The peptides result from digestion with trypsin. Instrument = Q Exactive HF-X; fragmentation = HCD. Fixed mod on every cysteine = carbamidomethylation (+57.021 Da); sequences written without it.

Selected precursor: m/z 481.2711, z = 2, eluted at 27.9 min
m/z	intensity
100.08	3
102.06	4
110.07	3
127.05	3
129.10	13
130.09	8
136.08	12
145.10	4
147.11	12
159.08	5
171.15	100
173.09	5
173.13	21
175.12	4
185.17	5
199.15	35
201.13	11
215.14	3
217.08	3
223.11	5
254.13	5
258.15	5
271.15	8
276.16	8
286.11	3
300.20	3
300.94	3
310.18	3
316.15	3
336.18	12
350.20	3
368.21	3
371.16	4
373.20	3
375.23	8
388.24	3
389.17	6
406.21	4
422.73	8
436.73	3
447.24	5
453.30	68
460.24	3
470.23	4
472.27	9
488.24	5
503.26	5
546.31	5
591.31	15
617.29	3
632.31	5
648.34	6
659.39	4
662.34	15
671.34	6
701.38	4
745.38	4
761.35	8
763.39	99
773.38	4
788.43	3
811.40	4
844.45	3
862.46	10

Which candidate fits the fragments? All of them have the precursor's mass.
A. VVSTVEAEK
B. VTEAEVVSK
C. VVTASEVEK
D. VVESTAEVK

Chosen: C (VVTASEVEK). b and y ions that find a matching peak: 5 for A, 3 for B, 9 for C and 5 for D.

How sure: 0.99
Fragment assignments: a2 = 171.15, y7 = 763.39, b2 = 199.15, internal VT-CO = 173.13, y5 = 591.31, y6 = 662.34, y1-H2O = 129.10, y1 = 147.11, internal VT = 201.13, y8 = 862.46, p-H2O^2+ = 472.27, y3 = 375.23, y2 = 276.16, y8-H2O^2+ = 422.73, y1-NH3 = 130.09, internal TASE = 389.17, internal TA = 173.09, y2-H2O = 258.15, internal AS = 159.08, internal TA-CO = 145.10, imm. E = 102.06, y7-H2O = 745.38, internal SEV = 316.15, y7-H2O^2+ = 373.20, b3 = 300.20, y8-H2O = 844.45, internal SE = 217.08